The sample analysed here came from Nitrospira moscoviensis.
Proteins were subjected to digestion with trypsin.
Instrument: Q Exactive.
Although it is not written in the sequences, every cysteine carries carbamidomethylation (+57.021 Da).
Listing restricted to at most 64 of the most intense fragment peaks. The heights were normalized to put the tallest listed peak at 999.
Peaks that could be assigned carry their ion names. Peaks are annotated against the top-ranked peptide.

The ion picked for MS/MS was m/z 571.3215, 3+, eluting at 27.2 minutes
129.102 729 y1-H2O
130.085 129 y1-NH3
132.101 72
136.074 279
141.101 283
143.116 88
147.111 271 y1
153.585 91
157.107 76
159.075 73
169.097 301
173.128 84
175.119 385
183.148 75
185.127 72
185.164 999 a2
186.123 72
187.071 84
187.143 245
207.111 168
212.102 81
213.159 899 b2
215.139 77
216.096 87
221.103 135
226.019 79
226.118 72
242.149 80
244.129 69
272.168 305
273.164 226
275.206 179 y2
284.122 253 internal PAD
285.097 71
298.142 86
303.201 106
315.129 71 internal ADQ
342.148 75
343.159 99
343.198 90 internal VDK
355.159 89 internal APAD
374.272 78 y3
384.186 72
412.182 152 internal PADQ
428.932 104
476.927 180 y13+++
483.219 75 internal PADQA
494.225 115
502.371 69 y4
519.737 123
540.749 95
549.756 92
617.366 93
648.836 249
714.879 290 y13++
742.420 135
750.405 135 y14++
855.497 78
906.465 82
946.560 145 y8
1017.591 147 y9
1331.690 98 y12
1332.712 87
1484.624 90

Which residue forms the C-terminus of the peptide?
Lysine [K].

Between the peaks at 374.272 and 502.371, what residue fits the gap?
The match is lysine (K): gap 128.099, residue mass 128.095.

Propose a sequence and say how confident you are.
VLAPADQATEVDKVKK
Confidence: very strong